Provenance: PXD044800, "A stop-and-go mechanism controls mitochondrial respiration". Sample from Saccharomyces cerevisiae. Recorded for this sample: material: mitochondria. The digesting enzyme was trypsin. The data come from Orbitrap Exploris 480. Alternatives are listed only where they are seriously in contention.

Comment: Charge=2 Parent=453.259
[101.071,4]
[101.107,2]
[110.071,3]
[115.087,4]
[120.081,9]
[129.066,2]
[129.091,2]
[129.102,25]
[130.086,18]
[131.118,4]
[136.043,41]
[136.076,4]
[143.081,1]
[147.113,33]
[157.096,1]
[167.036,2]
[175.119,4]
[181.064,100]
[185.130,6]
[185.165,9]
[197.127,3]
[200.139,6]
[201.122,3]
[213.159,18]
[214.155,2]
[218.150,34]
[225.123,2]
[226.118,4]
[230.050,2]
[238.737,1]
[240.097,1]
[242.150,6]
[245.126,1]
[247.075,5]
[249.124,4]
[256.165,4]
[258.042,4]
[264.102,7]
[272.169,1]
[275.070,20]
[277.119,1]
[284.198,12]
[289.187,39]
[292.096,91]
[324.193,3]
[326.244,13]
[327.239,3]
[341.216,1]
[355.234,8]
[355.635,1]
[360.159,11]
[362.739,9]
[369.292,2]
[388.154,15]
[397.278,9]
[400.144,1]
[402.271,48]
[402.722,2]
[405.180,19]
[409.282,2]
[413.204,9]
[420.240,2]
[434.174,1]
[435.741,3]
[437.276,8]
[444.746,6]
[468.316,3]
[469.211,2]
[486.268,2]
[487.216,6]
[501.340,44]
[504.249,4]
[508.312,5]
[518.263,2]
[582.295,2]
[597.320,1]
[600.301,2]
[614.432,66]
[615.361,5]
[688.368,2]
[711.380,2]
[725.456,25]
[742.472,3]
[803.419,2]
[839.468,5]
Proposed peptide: M(diox)QLVLAAK (90%)
Modified residues: dioxidation on M1 | Formula: C39H72N10O12S | Calculated monoisotopic mass: 904.5052 Da | Intensity explained: 64% | Bonds covered: 6 of 7 | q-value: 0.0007 | Protein's organism: Saccharomyces cerevisiae
Fragment annotation: 147.113 (y1), 218.150 (y2), 289.187 (y3), 402.271 (y4), 501.340 (y5), 292.096 (b2), 405.180 (b3), 504.249 (b4), 688.368 (b6), 129.102 (y1-H2O), 130.086 (y1-NH3), 200.139 (y2-H2O), 201.122 (y2-NH3), 725.456 (y7-NH3), 275.070 (b2-NH3), 388.154 (b3-NH3), 600.301 (b5-NH3), 136.043 (a1), 264.102 (a2), 444.746 (p-NH3++), 115.087 (internal-AA-CO), 143.081 (internal-AA), 185.130 (internal-LA), 185.165 (internal-LV-CO), 213.159 (internal-LV), 214.155 (internal-QL-CO), 242.150 (internal-QL), 256.165 (internal-LAA), 284.198 (internal-VLA), 326.244 (internal-LVL), 341.216 (internal-QLV), 355.234 (internal-VLAA), 397.278 (internal-LVLA), 101.071 (imm. Q), 101.107 (imm. K)